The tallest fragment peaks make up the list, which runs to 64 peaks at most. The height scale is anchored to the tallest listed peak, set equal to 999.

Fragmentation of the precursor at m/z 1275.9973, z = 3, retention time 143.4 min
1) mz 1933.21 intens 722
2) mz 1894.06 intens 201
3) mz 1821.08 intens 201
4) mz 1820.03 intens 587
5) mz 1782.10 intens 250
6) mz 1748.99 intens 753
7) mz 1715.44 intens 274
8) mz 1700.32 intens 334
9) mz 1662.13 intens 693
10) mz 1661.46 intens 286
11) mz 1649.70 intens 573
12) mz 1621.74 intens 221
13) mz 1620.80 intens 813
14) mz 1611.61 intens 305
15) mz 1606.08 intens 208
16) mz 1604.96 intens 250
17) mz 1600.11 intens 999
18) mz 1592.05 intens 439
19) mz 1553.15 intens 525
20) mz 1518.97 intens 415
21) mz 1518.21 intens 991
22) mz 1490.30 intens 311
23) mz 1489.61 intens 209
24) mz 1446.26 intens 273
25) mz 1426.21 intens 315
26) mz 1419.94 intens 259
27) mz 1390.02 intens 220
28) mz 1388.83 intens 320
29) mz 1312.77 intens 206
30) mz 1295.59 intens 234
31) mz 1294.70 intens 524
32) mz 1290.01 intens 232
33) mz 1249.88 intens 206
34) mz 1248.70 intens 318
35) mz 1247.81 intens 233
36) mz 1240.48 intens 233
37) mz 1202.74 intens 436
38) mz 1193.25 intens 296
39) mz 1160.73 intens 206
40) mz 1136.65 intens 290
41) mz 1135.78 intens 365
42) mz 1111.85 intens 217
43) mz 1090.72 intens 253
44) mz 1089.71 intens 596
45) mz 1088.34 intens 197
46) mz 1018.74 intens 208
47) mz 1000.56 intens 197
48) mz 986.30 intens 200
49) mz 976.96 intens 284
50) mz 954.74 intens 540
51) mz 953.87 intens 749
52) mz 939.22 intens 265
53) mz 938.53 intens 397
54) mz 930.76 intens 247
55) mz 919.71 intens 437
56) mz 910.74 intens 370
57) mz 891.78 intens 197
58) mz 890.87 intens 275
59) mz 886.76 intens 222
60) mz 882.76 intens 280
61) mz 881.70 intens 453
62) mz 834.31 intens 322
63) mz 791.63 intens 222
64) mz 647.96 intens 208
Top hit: K(+8)GAYTVYGSEETPEFLLLASGSEVSLAVEAAK(+8)DLEK(+8) [99%]
Modifications: a heavy SILAC label on K1, a heavy SILAC label on K32 and a heavy SILAC label on K36; Elemental formula: C152[13C]18H269N33[15N]6O59; Error: +0.7 ppm; Bond coverage: 18 of 35; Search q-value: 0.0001; Protein: Transketolase (tkt, P66962); Species: Staphylococcus aureus; Neutral mass: 3824.970 Da
Marked peaks:
647.96 b(12)^2
791.63 b(7)
910.74 y(18)^2
919.71 y(8)
1000.56 y(9)-H2O
1018.74 y(9)
1089.71 y(10)
1090.72 y(10) isotope
1111.85 b(21)^2
1202.74 y(11)
1290.01 y(12)
1294.70 b(12)
1295.59 b(12) isotope
1312.77 b(25)^2
1388.83 y(13)
1390.02 y(13) isotope
1446.26 y(27)^2
1518.21 y(29)^2 or y(14)
1600.11 y(30)^2
1604.96 y(15)
1606.08 y(15) isotope
1649.70 y(31)^2
1662.13 y(16)
1700.32 y(32)^2
1715.44 b(33)^2
1748.99 y(17)
1820.03 y(18)
1821.08 y(18) isotope
1894.06 b(17)
1933.21 y(19)

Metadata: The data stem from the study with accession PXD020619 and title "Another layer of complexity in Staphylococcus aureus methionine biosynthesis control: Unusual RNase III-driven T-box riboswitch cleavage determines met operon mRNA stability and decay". The sample under study is from Staphylococcus aureus subsp. aureus str. Newman. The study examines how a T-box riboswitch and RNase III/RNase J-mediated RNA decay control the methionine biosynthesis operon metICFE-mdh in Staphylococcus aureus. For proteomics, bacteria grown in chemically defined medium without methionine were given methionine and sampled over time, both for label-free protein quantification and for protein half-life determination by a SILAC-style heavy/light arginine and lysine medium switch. The sample was digested using trypsin. Note that fragmentation was by CID. The fragment scans are low resolution (about ±0.5 m/z).